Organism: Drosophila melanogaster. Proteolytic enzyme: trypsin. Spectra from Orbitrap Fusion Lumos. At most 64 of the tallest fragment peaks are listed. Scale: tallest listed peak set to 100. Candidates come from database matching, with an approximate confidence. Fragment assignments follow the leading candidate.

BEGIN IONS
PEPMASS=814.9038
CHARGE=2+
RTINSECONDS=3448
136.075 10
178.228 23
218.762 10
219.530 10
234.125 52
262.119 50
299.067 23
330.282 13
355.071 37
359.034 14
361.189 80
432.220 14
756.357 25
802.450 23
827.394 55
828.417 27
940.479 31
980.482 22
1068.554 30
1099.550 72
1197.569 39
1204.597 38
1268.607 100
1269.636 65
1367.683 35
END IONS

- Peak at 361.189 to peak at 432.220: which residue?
  Observed 71.031, residue mass 71.037, matched to alanine (A).

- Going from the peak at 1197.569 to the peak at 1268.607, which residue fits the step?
  Gap 71.038: alanine (A), residue mass 71.037.

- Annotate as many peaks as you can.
  y11	1268.607
b3	361.189
y7	827.394
a2	234.125
b2	262.119
y10	1197.569
y12	1367.683
y8	940.479
y9	1068.554
y6	756.357
b4	432.220
immonium Y	136.075

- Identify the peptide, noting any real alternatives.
  NFVAEQIADAM(+15.99)YLK
Posterior probability: 99%
Competing matches: none in contention

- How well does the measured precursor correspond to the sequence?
  Compared with the calculated m/z (814.9031), the error amounts to +0.9 ppm.

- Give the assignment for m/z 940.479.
  m/z 940.479 is due to y8, that is, the last 8 residues (IADAMYLK), charge 1+.

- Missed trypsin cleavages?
  Zero.

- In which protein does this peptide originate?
  Torsin-like protein (Torsin, O77277), residues 115 to 128; it is shared, with other genes numbering 1.